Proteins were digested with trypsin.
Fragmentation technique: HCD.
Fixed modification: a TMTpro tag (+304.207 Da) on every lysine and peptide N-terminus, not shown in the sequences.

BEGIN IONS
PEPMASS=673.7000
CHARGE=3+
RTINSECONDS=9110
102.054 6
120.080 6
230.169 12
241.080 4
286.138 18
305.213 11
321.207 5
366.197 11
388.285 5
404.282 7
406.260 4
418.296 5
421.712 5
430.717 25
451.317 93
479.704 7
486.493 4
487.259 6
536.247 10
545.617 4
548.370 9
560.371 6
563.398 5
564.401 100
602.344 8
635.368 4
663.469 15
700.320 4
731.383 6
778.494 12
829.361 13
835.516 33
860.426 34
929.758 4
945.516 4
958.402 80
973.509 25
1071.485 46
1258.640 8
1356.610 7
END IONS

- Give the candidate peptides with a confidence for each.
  {"VS[+79.9663]EEELLGDVLK": "99%"}

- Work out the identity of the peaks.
  y(1) = 451.317, y(2) = 564.401, y(3) = 663.469, y(4) = 778.494, y(5) = 835.516, b(1) = 404.282, b(3) = 700.320, b(4) = 829.361, b(5) = 958.402, b(6) = 1071.485, b(9) = 1356.610, b(3)-H3PO4 = 602.344, b(4)-H3PO4 = 731.383, b(5)-H3PO4 = 860.426, b(6)-H3PO4 = 973.509, b(9)-H3PO4 = 1258.640, internal-LGD = 286.138, immonium E = 102.054, intact tag = 305.213

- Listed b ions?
  b1, b3, b4, b5, b6 and b9.

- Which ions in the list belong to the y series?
  y1, y2, y3, y4 and y5.